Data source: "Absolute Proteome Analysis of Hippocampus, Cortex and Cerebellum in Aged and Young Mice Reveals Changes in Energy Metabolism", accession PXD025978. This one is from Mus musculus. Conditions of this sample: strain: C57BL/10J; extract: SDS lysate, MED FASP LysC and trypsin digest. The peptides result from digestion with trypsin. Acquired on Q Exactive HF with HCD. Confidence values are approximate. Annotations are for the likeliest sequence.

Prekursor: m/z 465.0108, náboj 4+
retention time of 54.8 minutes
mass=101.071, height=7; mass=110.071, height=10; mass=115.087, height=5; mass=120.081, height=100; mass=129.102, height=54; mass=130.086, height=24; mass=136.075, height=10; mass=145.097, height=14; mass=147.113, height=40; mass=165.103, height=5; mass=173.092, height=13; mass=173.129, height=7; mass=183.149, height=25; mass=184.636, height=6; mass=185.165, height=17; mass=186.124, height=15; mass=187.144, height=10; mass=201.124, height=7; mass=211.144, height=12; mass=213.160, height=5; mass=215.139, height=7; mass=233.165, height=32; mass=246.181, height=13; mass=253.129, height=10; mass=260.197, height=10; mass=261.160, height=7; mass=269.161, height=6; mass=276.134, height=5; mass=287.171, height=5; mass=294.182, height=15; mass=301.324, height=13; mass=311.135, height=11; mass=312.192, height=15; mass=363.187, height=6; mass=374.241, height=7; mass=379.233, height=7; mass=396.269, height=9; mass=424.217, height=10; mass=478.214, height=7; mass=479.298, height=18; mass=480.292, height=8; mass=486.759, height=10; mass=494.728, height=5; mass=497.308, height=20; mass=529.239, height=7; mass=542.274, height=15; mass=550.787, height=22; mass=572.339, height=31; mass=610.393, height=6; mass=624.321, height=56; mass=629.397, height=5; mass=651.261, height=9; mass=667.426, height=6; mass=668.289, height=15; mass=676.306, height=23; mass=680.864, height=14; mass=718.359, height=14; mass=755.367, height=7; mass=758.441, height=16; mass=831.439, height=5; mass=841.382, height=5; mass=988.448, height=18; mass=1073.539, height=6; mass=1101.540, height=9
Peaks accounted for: y1 at 147.113, y2 at 260.197, y3 at 374.241, y5 at 572.339, y8++ at 486.759, y9++ at 550.787, y10++ at 624.321, y11++ at 680.864, b2 at 186.124, b5 at 497.308, b6 at 610.393, b7++ at 379.233, y1-H2O at 129.102, y1-NH3 at 130.086, y9-NH3++ at 542.274, b5-H2O at 479.298, int. PI-CO at 183.149, int. IT-CO at 187.144, int. PI at 211.144, int. IT at 215.139, int. IF-CO at 233.165, int. IF at 261.160, int. FQ at 276.134, int. PIT-H2O at 294.182, int. PIT at 312.192, int. QERD at 529.239, imm. Q at 101.071, imm. F at 120.081
Best candidate: GKPITIFQERDPTNIK
Estimated confidence: high
Backbone bonds with an ion: 9 of 15
Measured neutral mass: 1856.014 Da
Cleavage: one end was not made by the enzyme
Stretches of unproven order: G1-K2, P3-T5, E9-D11, P12-T13